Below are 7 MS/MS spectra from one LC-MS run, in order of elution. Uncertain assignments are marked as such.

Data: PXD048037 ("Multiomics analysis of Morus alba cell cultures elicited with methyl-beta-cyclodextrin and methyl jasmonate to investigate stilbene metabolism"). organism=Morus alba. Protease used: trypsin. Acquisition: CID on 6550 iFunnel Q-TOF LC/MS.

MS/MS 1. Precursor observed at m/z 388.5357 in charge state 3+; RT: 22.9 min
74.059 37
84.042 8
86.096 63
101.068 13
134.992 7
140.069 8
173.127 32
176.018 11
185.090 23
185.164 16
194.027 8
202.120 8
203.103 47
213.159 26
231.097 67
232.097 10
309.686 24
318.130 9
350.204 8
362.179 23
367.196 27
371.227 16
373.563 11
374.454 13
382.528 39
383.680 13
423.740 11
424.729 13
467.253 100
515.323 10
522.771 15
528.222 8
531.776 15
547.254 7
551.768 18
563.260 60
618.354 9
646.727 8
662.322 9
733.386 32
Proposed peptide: unknown

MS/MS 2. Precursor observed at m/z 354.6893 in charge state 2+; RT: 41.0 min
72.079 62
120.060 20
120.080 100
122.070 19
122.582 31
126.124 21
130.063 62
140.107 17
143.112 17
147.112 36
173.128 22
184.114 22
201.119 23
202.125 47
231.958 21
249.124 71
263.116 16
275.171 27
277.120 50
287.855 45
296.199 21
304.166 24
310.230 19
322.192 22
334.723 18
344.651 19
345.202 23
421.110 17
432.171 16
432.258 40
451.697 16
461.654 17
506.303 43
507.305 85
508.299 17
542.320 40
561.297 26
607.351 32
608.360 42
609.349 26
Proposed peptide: no peptide assigned

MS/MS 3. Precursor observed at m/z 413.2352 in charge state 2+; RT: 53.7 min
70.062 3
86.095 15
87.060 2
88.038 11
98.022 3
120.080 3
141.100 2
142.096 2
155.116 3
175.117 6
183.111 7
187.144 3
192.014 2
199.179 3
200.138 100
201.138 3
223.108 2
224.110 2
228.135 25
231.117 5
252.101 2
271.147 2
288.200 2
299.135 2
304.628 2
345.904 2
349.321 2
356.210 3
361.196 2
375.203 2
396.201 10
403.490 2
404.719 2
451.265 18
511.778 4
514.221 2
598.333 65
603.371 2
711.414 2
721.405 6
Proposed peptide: no reliable match

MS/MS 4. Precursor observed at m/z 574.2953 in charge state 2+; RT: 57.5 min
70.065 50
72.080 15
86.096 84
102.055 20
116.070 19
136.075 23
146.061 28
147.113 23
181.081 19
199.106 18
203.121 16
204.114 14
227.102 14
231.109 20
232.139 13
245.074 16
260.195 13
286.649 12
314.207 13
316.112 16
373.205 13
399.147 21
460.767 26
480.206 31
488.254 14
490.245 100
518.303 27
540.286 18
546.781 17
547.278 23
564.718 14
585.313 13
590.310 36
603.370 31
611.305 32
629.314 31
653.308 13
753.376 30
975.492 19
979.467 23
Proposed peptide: unidentified

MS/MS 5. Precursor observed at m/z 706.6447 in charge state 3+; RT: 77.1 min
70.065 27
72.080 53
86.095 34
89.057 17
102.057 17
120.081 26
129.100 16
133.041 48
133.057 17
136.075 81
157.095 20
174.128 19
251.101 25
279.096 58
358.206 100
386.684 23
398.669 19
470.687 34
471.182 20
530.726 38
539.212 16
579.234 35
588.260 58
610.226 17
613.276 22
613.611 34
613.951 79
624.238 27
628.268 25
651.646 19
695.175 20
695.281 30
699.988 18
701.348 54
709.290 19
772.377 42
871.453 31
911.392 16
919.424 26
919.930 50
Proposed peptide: none found

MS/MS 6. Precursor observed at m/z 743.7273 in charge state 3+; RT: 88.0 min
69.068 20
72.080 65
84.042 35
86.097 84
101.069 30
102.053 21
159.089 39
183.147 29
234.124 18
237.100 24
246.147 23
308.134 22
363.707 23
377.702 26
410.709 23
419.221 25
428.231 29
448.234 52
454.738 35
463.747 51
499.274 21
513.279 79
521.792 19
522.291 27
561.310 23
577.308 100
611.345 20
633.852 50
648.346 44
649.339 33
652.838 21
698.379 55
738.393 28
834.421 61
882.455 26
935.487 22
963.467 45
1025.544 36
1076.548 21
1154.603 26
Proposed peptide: no peptide assigned

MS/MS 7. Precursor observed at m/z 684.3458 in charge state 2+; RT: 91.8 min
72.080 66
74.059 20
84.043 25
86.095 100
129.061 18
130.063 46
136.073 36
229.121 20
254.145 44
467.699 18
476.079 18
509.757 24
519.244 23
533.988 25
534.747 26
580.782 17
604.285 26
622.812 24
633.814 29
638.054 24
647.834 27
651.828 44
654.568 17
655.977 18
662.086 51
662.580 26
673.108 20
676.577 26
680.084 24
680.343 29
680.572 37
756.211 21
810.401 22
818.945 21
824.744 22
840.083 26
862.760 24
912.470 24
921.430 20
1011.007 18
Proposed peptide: unidentified